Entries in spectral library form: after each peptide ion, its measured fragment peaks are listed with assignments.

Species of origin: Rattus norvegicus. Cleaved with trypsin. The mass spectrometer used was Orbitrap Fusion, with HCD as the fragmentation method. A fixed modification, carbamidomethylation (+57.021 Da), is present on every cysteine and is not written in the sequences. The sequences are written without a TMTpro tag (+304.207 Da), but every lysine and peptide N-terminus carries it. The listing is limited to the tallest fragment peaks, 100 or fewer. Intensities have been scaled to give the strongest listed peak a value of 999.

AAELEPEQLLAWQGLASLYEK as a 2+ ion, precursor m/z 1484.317
136.08 39 imm. Y
138.05 86
159.09 32 imm. W
168.82 33
173.50 290
173.50 59
175.12 39
199.11 52 EP-CO internal
204.09 31
225.10 44
226.12 36
227.10 79 EP internal
228.13 33
230.17 232
232.18 59
233.18 149
233.81 31
248.18 33
248.19 36
305.21 265 cleaved tag
323.23 48
337.15 34 PEQ-H2O internal
348.26 146 a1+
353.18 35
355.16 243 PEQ internal
367.23 32
375.17 36
376.25 458 b1+
386.22 37
388.29 100
392.25 48
394.56 33
406.26 43
418.30 77
420.24 35
422.24 32
424.22 40
426.20 39
433.27 45
440.25 36
447.29 248 b2+
450.32 37
451.32 803 y1+
468.24 98 PEQL internal
513.28 33
522.36 88
532.34 45
542.29 69
544.63 32
547.34 38
548.34 94 a3+
548.37 83
564.40 42
576.33 581 b3+
580.36 238 y2+
581.33 55 PEQLL internal
604.36 36
637.38 57
643.35 55
643.85 58
652.37 54 PEQLLA internal
661.42 70 a4+
662.39 34
689.41 497 b4+
725.41 34 y3-H2O+
726.84 116
743.43 321 y3+
750.47 30
777.66 32
790.46 192 a5+
817.45 62
818.46 999 b5+
818.90 40
853.41 41
856.51 97 y4+
871.52 92
894.52 37
903.51 47
915.51 36 b6+
943.54 221 y5+
1014.58 99 y6+
1015.58 104 y6+ isotope
1044.55 87 b7+
1061.58 60
1127.66 43 y7+
1172.61 109 b8+
1184.68 179 y8+
1193.67 43
1255.22 42
1285.69 105 b9+
1295.72 52 y9-NH3+
1312.74 78 y9+
1351.11 33
1398.78 91 b10+
1469.81 90 b11+
1470.82 92 b11+ isotope
1569.85 36 y11+
1612.91 36
1711.29 34
1851.30 38
Estimated probability: 99%

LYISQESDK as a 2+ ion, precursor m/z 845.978
138.05 27
173.15 51
173.50 151
175.12 25
175.16 19
179.17 31
216.10 32 SQ internal
229.17 25
230.17 365
232.18 87
233.18 167
248.19 40
249.16 50
272.17 17
275.38 19
304.21 18
304.23 62
305.21 561 cleaved tag
316.16 22
323.22 41
341.03 17
344.16 36
345.14 29 SQE internal
346.18 20
348.26 38
388.29 100
390.30 382 a1+
392.25 40
404.28 25
415.20 49
417.30 20
418.30 999 b1+
420.24 38
450.32 47
451.32 716 y1+
452.28 22
516.36 27
529.19 21
553.26 18
553.37 107 a2+
555.36 20
565.36 32
566.35 141 y2+
581.36 722 b2+
588.40 21
626.30 16
638.57 16
653.38 262 y3+
654.43 19
666.45 106 a3+
693.87 17
694.45 304 b3+
711.92 17
753.49 16
763.35 17
763.47 24 b4-H2O+
764.41 27 y4-H2O+
781.48 137 b4+
782.42 142 y4+
789.46 19
798.50 44
806.39 26
813.97 17
836.38 22
837.37 34
837.46 26 p-NH3++
843.39 28
891.52 33 b5-H2O+
893.45 47 y5-NH3+
909.54 111 b5+
910.48 96 y5+
953.47 17
955.48 18
979.50 47 y6-H2O+
980.49 22 y6-NH3+
997.51 305 y6+
1010.58 27 a6+
1038.58 143 b6+
1086.52 19
1110.60 149 y7+
1113.53 26
1116.53 19
1118.54 22
1125.61 51 b7+
1222.63 18 b8-H2O+
1240.64 147 b8+
1258.65 37
1273.66 148 y8+
1386.74 59
1443.78 21
1458.78 20
1461.79 34
1512.80 42
1517.81 21
1518.81 26
1529.81 61
1530.81 176
1533.82 153
1536.83 160
1637.52 17
Estimated probability: 99%

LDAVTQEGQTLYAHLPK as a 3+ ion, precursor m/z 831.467
120.08 15
136.08 42 imm. Y
169.06 12
173.50 68
175.12 31
181.11 31 AH-CO internal
185.09 13
186.09 25 GQ internal
187.14 19 TL-CO internal
192.08 15
195.08 11
209.10 62 AH internal
212.10 36 TQ-H2O internal
213.09 14
215.14 13 TL internal
223.16 69 HL-CO internal
230.11 67 TQ internal
230.17 83
232.18 17
233.18 33
241.08 13
249.16 10
251.15 61 HL internal
252.10 12
258.11 28 QE internal
269.12 37 GQT-H2O internal
270.11 21
274.69 11 y2++
287.13 22 GQT internal
297.12 23 QEG-H2O internal
305.21 99 cleaved tag
315.13 31 QEG internal
319.21 11
322.19 37 AHL internal
323.22 27
352.22 22
359.16 45 TQE internal
372.17 61 YAH internal
380.16 17
381.15 12
388.23 12
388.29 52
390.25 11
390.30 24 a1+
393.26 11
393.74 78
398.17 27
399.76 12 y4++
402.25 11
402.74 50
416.18 25 TQEG internal
418.30 79 b1+
450.32 10
451.32 199 y1+
457.77 21
485.25 16 LYAH internal
522.79 12
526.22 11
530.36 10 y2-H2O+
531.29 51
533.32 157 b2+
544.24 13
547.37 38
548.37 999 y2+
559.80 20
576.37 11 a3+
604.36 155 b3+
627.27 10
652.34 15
652.84 15
656.35 17
661.46 122 y3+
665.35 114
674.36 104
675.44 35 a4+
703.43 292 b4+
707.90 11
721.89 19
786.47 44 b5-H2O+
798.51 54 y4+
804.48 113 b5+
869.55 40 y5+
902.98 19
914.53 28 b6-H2O+
916.48 16 b14++
932.54 84 b6+
1032.61 24 y6+
1061.58 97 b7+
1118.60 49 b8+
1246.66 21 b9+
1329.70 14 b10-H2O+
1347.71 21 b10+
1442.78 12 b11-H2O+
1461.79 10
1623.85 11 b12+
1694.89 15 b13+
Estimated probability: 99%

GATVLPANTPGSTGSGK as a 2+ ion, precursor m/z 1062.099
141.10 17 PA-CO internal
169.10 16 PA internal
173.15 18
173.50 45
173.50 23
201.12 12 TV internal
230.17 180
232.18 50
233.18 107
283.14 61 PAN internal
305.21 160 cleaved tag
334.24 16 a1+
339.17 17
340.16 14
356.19 17
362.24 208 b1+
366.18 40
367.16 12
384.19 63 PANT internal
388.29 53
396.22 13 LPAN internal
405.28 89 a2+
433.27 310 b2+
451.32 155 y1+
469.20 13
490.29 64
490.33 16 y2-H2O+
497.27 19
497.78 40 y8++
506.33 75 a3+
508.34 209 y2+
516.31 94 b3-H2O+
533.32 22
534.32 649 b3+
561.37 17
587.38 27
589.36 63
595.37 108 y3+
605.39 210 a4+
615.38 186 b4-H2O+
632.38 16
632.41 29
633.39 999 b4+
652.39 203 y4+
689.37 16 y12++
689.87 32
690.34 25
702.45 16
702.48 20
708.33 14
718.48 112 a5+
728.46 25 b5-H2O+
745.47 13
746.47 911 b5+
753.44 114 y5+
765.39 23
834.41 24
835.41 26
837.42 23
838.43 33
840.47 48 y6+
843.53 18 b6+
870.40 15
897.49 53 y7+
914.56 37 b7+
958.53 28
976.54 44 y8-H2O+
994.55 554 y8+
1000.61 13 a8+
1028.60 52 b8+
1053.59 39 p-NH3++
1067.65 15
1073.52 13
1078.59 12
1085.66 14
1095.60 71 y9+
1096.60 83 y9+ isotope
1129.65 39 b9+
1130.66 47 b9+ isotope
1192.63 13
1193.62 14
1209.64 56 y10+
1217.59 30
1221.60 16
1223.61 17
1280.67 23 y11+
1281.68 31 y11+ isotope
1333.71 13
1334.70 16
1342.71 15
1359.72 36 y12-H2O+
1360.72 61
1377.73 176 y12+
1378.73 311
1473.80 12 y13-NH3+
1490.81 16 y13+
1491.82 59
1964.05 21
1968.08 19
1969.07 30
Estimated probability: 99%

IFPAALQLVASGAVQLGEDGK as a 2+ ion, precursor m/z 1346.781
120.08 83 imm. F
120.29 28
122.46 30
136.08 58
136.34 35
137.87 35
141.07 33
142.88 33
143.76 34
147.39 38
149.17 34
150.77 35
153.91 42
154.42 39
155.08 40
159.03 34
166.42 34
173.50 87
173.50 686
175.12 41
177.47 38
182.60 33
185.09 45
200.72 50
201.31 42
206.84 40
230.17 261
232.18 52
233.18 79
240.13 68 PAA internal
242.15 68 LQ internal
252.83 40
255.38 42
271.77 41
282.42 42
286.12 45
286.94 45
292.95 42
297.81 41
305.21 462 cleaved tag
316.83 42
318.78 52
337.88 50
388.29 55
390.30 449 a1+
403.49 45
404.28 55
418.30 999 b1+
430.99 50
451.32 458 y1+
459.29 86
464.25 46
481.28 72 PAALQ internal
486.91 55
490.29 84
503.74 55
508.34 572 y2+
518.04 56
527.05 52
537.37 115 a2+
548.37 154
565.37 812 b2+
610.97 48
617.29 46
619.41 45
623.37 127 y3+
631.83 48
705.46 71 a4+
733.46 287 b4+
741.43 52
752.41 91 y4+
771.47 74
804.49 268 b5+
809.43 294 y5+
889.58 56 a6+
917.58 284 b6+
922.51 247 y6+
1033.55 74 y7-NH3+
1045.63 226 b7+
1050.57 139 y7+
1158.72 148 b8+
1220.68 53 y9+
1231.81 62
1257.79 89 b9+
1277.70 62 y10+
1328.82 60 b10+
1338.28 50
1364.73 120 y11+
1425.04 58
1435.77 87 y12+
Estimated probability: 99%

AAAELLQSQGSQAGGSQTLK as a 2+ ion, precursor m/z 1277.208
138.05 17
173.15 26
173.50 46
173.50 73
176.16 14
178.17 17
179.17 22
216.10 26 QS internal
230.17 245
232.18 35
233.18 100
248.19 30
272.12 22 AAE internal
273.12 26 SQG internal
304.21 19
305.21 273 cleaved tag
309.12 15
314.17 21 AEL internal
323.22 21
327.13 15
344.16 21 QSQ internal
348.26 179 a1+
355.23 15 LLQ internal
366.14 16
375.25 16
376.25 641 b1+
384.15 27
385.21 25 AAEL internal
388.29 54
401.18 18 QSQG internal
419.29 42 a2+
447.29 474 b2+
450.32 33
451.32 890 y1+
490.33 90 a3+
518.33 424 b3+
564.40 270 y2+
619.37 104 a4+
646.37 19
647.37 999 b4+
647.44 25 y3-H2O+
665.45 283 y3+
682.37 19
690.38 16
708.40 14
732.46 101 a5+
759.45 22
760.45 792 b5+
776.48 22 y4-NH3+
793.51 71 y4+
845.54 43 a6+
873.53 473 b6+
880.54 104 y5+
890.56 67
919.55 18 y6-H2O+
937.56 140 y6+
973.60 26 a7+
976.57 35 y7-H2O+
994.58 244 y7+
1001.59 256 b7+
1003.54 19
1004.54 22
1048.61 22
1060.63 21 a8+
1065.62 168 y8+
1070.62 40 b8-H2O+
1088.63 86 b8+
1105.65 27
1106.66 28
1176.65 20 y9-NH3+
1177.66 27 y9-NH3+ isotope
1193.68 27 y9+
1194.68 34 y9+ isotope
1198.67 31 b9-H2O+
1216.68 52 b9+
1262.70 14 y10-H2O+
1268.71 50 p-NH3++
1273.70 25 b10+
1274.71 28 b10+ isotope
1280.71 40 y10+
1320.72 24 y11-NH3+
1337.73 89 y11+
1338.73 93 y11+ isotope
1342.72 16 b11-H2O+
1360.74 22 b11+
1361.74 23 b11+ isotope
1448.77 22 y12-NH3+
1449.77 39 y12-NH3+ isotope
1465.79 16 y12+
1466.79 37
1471.78 17
1488.80 16 b12+
1489.80 17 b12+ isotope
1536.80 20
1552.82 49 y13+
1559.83 20 b13+
1560.84 35 b13+ isotope
1663.86 24 y14-NH3+
1680.88 15 y14+
1681.89 21 y14+ isotope
Estimated probability: 99%